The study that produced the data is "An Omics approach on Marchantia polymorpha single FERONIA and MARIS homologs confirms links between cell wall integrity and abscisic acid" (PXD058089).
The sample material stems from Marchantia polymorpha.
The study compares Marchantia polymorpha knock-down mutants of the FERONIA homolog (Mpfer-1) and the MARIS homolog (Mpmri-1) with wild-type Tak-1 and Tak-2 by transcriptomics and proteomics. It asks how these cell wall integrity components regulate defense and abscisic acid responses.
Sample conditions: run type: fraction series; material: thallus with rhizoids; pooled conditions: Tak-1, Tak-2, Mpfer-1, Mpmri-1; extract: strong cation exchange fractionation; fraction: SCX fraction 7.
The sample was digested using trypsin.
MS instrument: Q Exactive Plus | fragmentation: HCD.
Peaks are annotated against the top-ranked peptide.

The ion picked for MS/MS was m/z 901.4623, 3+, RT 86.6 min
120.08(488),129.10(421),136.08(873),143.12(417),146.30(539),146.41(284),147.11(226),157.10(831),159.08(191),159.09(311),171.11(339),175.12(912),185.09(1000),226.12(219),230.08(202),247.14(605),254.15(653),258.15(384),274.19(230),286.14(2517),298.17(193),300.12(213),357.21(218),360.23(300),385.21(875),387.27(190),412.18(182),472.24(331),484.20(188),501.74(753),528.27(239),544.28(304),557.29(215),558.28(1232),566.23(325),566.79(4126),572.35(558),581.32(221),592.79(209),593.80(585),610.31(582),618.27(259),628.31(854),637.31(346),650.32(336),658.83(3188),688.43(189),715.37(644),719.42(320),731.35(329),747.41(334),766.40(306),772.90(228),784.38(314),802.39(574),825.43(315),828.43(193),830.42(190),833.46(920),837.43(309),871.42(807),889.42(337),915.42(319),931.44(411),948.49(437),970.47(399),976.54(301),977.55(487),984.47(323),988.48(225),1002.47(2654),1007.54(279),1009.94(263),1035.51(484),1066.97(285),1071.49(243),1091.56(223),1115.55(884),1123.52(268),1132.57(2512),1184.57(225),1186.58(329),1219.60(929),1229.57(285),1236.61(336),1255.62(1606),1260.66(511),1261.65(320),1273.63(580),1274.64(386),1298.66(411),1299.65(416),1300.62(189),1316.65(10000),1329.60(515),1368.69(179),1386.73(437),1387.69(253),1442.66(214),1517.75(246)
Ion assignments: 175.12 (y1 +R); 274.19 (y2 +V); 387.27 (y3 +L); 572.35 (y5 +GQ); 719.42 (y6 +F); 833.46 (y7 +N); 948.49 (y8 +D); 1035.51 (y9 +S); 1132.57 (y10 +P); 566.79 (y10^2); 1219.60 (y11 +S); 610.31 (y11^2); 1316.65 (y12 +P); 658.83 (y12^2); 715.37 (y13^2 +L); 286.14 (b3 +DGL); 385.21 (b4 +V); 472.24 (b5 +S); 802.39 (b8 +SKD); 931.44 (b9 +E); 1002.47 (b10 +A); 501.74 (b10^2); 1115.55 (b11 +L); 558.28 (b11^2); 1186.58 (b12 +A); 593.80 (b12^2); 1273.63 (b13 +S); 637.31 (b13^2); 650.32 (y12-NH3^2); 784.38 (b8-H2O); 1255.62 (b13-H2O); 628.31 (b13-H2O^2); 1368.69 (b14-H2O); 258.15 (a3); 357.21 (a4); 143.12 (internal-GL-CO); 157.10 (internal-PS-CO); 159.08 (internal-AS); 171.11 (internal-GL); 185.09 (internal-PS); 230.08 (internal-DN); 298.17 (internal-SLP); 300.12 (internal-PSD); 484.20 (internal-PSPSD); 120.08 (immonium F)
Top candidate: DGLVSSKDEALASLPSPSDNFGQLVR (confidence 99%)
Monoisotopic mass: 2701.3559 Da
Precursor error: +3.4 ppm
Intensity explained: 72%
Cleavages seen: 20 of 25
Taxon: Marchantia polymorpha
Observed mass: 2701.365 Da